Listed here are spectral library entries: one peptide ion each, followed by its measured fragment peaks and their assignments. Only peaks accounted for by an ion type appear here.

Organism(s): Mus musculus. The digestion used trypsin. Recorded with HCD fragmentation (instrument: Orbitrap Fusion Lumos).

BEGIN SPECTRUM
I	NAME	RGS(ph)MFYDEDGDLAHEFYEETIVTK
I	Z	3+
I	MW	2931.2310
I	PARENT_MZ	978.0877
1. 201.123=14 [int VT]
2. 214.130=21 [b2]
3. 230.150=19 [y2-H2O]
4. 248.161=100 [y2]
5. 267.109=23 [int HE]
6. 283.151=31 [b3-H3PO4]
7. 347.230=42 [y3]
8. 414.190=27 [b4-H3PO4]
9. 561.360=16 [y5]
10. 659.238=19 [b5]
11. 698.347=15 [y11++]
12. 698.849=18 [y11++ 13C]
13. 724.328=17 [b6-H3PO4]
14. 788.831=28 [b14-H3PO4++]
15. 822.307=29 [b6]
16. 839.351=52 [b7-H3PO4]
17. 853.352=56 [b15-H3PO4++]
18. 902.339=25 [b15++]
19. 926.888=34 [b16-H3PO4++]
20. 937.336=28 [b7]
21. 945.424=15 [precursor-H3PO4+++]
22. 945.763=38 [precursor-H3PO4+++ 13C]
23. 975.872=26 [b16++]
24. 982.510=17 [y8]
25. 1008.420=29 [b17-H3PO4++]
26. 1066.381=14 [b8]
27. 1072.937=27 [b18-H3PO4++]
28. 1083.419=31 [b9-H3PO4]
29. 1121.918=16 [b18++]
30. 1129.567=35 [y9]
31. 1137.461=31 [b19-H3PO4++]
32. 1181.398=22 [b9]
33. 1187.980=26 [b20-H3PO4++]
34. 1227.956=21 [b20-H2O++]
35. 1255.469=67 [b11-H3PO4]
36. 1258.619=26 [y10]
37. 1353.447=46 [b11]
38. 1368.568=18 [b12-H3PO4]
39. 1439.589=72 [b13-H3PO4]
40. 1537.574=23 [b13]
END SPECTRUM
Match confidence: 99%

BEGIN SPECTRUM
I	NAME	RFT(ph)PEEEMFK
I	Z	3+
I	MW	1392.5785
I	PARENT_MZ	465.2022
1. 129.102=13 [y1-H2O]
2. 130.086=9 [y1-NH3]
3. 147.113=15 [y1]
4. 194.111=4 [b3-H3PO4++]
5. 199.108=7 [int PE-CO]
6. 227.102=4 [int PE]
7. 259.091=8 [int EE]
8. 276.180=3 [a2]
9. 287.152=3 [b2-NH3]
10. 294.182=19 [y2]
11. 304.178=100 [b2]
12. 387.216=31 [b3-H3PO4]
13. 390.134=3 [int EEM]
14. 425.225=8 [y3]
15. 446.202=9 [y7-H2O++]
16. 455.206=6 [y7++]
17. 484.269=5 [b4-H3PO4]
18. 485.191=6 [b3]
19. 496.727=4 [y8-H3PO4++]
20. 536.255=6 [y4-H2O]
21. 554.264=9 [y4]
22. 613.313=3 [b5-H3PO4]
23. 665.301=6 [y5-H2O]
24. 683.309=17 [y5]
25. 794.340=11 [y6-H2O]
26. 812.354=6 [y6]
27. 909.409=7 [y7]
END SPECTRUM
Match confidence: 99%